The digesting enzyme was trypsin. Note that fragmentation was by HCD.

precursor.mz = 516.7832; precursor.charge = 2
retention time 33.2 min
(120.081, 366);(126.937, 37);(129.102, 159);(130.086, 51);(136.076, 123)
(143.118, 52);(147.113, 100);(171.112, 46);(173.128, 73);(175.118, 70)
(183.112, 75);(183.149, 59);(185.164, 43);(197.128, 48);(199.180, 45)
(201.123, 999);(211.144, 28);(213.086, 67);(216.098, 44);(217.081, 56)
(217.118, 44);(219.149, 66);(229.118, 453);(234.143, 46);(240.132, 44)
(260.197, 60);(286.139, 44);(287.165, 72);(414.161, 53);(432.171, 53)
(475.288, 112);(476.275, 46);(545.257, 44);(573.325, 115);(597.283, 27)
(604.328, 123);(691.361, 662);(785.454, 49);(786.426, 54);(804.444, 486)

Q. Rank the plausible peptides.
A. DLLSESQIK
Chance of being right: 99%
Lower-ranked matches: n/a

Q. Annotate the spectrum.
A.
- y1-H2O, 129.102
- y1-NH3, 130.086
- y1, 147.113
- a2, 201.123
- internal SQ, 216.098
- internal SE, 217.081
- b2, 229.118
- y2, 260.197
- internal SESQ, 432.171
- y4, 475.288
- y5, 604.328
- y6, 691.361
- y7-H2O, 786.426
- y7, 804.444

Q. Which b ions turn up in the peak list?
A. b2.

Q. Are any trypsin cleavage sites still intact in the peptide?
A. The peptide contains none.

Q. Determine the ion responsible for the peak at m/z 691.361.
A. Assignment for m/z 691.361: y6, i.e. the last 6 residues (SESQIK), charge 1+.

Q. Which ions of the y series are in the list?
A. y1, y2, y4, y5, y6 and y7.